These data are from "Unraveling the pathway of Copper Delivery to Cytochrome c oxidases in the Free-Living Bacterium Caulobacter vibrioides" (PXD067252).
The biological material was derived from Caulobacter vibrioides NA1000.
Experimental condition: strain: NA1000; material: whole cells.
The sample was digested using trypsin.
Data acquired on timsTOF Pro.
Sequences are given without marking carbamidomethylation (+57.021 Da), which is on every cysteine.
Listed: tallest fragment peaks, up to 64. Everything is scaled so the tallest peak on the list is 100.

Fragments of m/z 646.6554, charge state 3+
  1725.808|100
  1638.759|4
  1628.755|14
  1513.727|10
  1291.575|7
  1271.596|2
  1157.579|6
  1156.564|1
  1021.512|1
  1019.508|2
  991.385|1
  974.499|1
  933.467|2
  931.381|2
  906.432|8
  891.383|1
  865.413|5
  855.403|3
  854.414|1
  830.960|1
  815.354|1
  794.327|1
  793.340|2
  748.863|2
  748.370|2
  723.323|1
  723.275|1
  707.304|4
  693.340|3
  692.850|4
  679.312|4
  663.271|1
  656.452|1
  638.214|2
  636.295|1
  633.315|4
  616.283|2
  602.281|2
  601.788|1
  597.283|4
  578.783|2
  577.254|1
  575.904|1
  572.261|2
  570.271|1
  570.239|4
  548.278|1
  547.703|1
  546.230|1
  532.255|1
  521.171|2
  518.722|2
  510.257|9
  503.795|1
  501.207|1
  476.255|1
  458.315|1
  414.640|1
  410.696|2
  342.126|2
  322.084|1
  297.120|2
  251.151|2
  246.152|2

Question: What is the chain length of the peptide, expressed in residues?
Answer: The peptide is 16 residues long.

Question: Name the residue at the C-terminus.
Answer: R = arginine.

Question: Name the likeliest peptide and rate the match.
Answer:
1) IVPDEIDHLLCHYSAR: almost certain, 99%

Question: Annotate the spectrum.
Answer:
246.15: y(2)
633.32: y(5)
793.34: y(6)
906.43: y(7)
1019.51: y(8)
510.26: y(8)^2
1156.56: y(9)
578.78: y(9)^2
1271.60: y(10)
636.30: y(10)^2
692.85: y(11)^2
1513.73: y(12)
1628.76: y(13)
1725.81: y(14)
616.28: y(5)-NH3
570.27: y(9)-NH3^2
748.37: y(12)-H2O^2
748.86: y(12)-NH3^2
854.41: y(14)-H2O^2
251.15: int. HL
570.24: int. PDEID
707.30: int. PDEIDH

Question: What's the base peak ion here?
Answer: m/z 1725.808 = y(14); the last 14 residues (PDEIDHLLCHYSAR), charge 1+.